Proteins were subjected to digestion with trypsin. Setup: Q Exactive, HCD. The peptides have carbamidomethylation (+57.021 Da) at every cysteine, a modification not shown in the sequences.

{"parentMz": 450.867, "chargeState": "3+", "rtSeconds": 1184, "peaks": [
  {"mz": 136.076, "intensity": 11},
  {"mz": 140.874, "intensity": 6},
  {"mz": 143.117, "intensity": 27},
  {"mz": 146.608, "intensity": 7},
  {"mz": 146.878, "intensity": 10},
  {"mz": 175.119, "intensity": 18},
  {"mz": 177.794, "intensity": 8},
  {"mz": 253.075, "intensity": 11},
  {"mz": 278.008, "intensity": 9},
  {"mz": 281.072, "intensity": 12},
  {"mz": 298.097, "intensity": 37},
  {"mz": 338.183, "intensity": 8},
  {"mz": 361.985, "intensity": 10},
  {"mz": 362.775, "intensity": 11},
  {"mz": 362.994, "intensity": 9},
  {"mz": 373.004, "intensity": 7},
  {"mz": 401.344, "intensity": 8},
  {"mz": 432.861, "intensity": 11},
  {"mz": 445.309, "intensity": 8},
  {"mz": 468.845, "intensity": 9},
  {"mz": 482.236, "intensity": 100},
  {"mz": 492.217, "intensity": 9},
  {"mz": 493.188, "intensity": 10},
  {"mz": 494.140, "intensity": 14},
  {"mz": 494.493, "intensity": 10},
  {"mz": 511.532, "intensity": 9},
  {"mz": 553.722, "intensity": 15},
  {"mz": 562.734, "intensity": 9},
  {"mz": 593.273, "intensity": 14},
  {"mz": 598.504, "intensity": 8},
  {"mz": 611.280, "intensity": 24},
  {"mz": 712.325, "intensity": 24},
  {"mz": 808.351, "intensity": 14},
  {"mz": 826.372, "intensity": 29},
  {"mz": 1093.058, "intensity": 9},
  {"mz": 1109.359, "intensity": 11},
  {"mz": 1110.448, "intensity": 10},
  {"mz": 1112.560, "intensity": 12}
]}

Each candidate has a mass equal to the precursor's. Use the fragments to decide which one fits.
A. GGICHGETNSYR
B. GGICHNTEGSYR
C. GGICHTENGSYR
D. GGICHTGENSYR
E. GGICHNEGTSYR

GGICHNTEGSYR, listed as B.

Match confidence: 99%
Matched peaks:
y4	482.24
internal CH	298.10
y7	826.37
y5	611.28
y6	712.33
y1	175.12
y9-NH3 2+	553.72
y7-H2O	808.35
y5-H2O	593.27
Y immonium	136.08
y2	338.18